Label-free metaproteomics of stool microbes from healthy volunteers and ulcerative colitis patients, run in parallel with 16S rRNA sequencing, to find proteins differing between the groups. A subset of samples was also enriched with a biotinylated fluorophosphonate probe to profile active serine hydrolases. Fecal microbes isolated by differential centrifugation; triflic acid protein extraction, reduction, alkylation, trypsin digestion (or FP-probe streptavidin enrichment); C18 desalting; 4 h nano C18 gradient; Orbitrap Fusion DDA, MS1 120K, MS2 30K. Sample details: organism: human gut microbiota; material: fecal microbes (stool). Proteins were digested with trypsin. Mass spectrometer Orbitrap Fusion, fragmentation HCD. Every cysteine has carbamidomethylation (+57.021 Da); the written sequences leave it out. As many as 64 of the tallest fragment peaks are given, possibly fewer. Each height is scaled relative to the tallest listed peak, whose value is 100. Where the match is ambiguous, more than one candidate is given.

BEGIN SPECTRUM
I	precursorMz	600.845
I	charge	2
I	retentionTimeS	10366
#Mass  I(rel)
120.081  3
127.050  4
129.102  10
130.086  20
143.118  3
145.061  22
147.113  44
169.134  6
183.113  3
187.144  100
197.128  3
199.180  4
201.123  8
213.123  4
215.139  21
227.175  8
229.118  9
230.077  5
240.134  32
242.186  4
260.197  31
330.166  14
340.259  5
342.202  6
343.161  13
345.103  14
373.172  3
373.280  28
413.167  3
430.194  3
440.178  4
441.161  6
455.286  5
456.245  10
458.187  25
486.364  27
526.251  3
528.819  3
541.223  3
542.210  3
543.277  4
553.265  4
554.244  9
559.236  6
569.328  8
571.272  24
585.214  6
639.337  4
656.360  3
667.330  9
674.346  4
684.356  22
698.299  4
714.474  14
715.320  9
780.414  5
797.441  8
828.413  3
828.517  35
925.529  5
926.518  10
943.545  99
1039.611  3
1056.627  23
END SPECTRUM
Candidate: [Carbamyl]-TLDNDILLIK (80%)
Observed mass: 1199.675 Da
Ion assignments:
129.102 → y1-H2O+
130.086 → y1-NH3+
145.061 → b1+
147.113 → y1+
199.180 → int(IL-CO)
201.123 → int(LD-CO)
227.175 → int(IL)
229.118 → int(LD)
230.077 → int(DN)
240.134 → b2-H2O+
242.186 → y2-H2O+
260.197 → y2+
340.259 → int(ILL)
342.202 → int(DIL)
343.161 → int(LDN)
345.103 → int(DND)
373.172 → b3+
373.280 → y3+
455.286 → int(DILL)
456.245 → int(NDIL)
458.187 → int(LDND)
486.364 → y4+
528.819 → y9++
585.214 → b5-NH3+
698.299 → b6-NH3+
714.474 → y6+
715.320 → b6+
828.413 → b7+
828.517 → y7+
925.529 → y8-H2O+
926.518 → y8-NH3+
943.545 → y8+
1039.611 → y9-NH3+
1056.627 → y9+